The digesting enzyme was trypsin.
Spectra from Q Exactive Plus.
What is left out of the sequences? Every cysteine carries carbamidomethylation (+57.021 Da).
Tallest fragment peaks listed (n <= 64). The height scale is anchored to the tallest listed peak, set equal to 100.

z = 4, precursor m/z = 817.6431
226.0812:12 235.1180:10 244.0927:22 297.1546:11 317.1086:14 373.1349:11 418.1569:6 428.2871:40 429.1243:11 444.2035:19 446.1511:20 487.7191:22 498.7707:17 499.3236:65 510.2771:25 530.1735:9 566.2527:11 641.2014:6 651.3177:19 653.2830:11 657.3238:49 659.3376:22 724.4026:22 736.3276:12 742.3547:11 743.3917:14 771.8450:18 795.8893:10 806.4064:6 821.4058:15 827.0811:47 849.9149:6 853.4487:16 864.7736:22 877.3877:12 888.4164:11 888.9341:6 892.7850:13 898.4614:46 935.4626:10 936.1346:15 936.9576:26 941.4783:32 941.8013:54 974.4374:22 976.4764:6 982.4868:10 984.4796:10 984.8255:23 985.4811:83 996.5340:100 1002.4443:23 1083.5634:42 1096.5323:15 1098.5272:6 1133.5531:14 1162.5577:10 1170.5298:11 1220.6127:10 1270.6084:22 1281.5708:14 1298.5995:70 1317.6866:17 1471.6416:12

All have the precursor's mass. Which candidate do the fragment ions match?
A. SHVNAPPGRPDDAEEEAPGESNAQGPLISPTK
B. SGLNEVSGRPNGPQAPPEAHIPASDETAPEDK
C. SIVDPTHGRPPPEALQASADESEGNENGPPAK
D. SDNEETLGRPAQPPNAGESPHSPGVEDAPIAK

The answer is D, SDNEETLGRPAQPPNAGESPHSPGVEDAPIAK. Ion matches (b and y): 0 for A, 1 for B, 0 for C and 24 for D.

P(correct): 99%
Fragment matches: 996.5340 -> y10, 985.4811 -> y20++, 1298.5995 -> b12, 499.3236 -> y5, 657.3238 -> y20+++, 827.0811 -> y25+++, 898.4614 -> y27+++, 1083.5634 -> y11, 428.2871 -> y4, 941.4783 -> y28+++, 936.9576 -> y19++, 1002.4443 -> b9, 864.7736 -> y26+++, 244.0927 -> int(NE), 659.3376 -> y13++, 446.1511 -> b4, 498.7707 -> y10++, 1317.6866 -> y13, 317.1086 -> b3, 743.3917 -> y7, 1281.5708 -> b12-NH3, 1133.5531 -> y23++, 226.0812 -> int(NE-H2O), 429.1243 -> b4-NH3, 1170.5298 -> b11, 297.1546 -> int(PAQ), 373.1349 -> int(NEE), 566.2527 -> int(PPNAGE), 984.4796 -> y29+++, 795.8893 -> y16++, 235.1180 -> int(PH), 1220.6127 -> y12, 976.4764 -> y20-H2O++, 418.1569 -> a4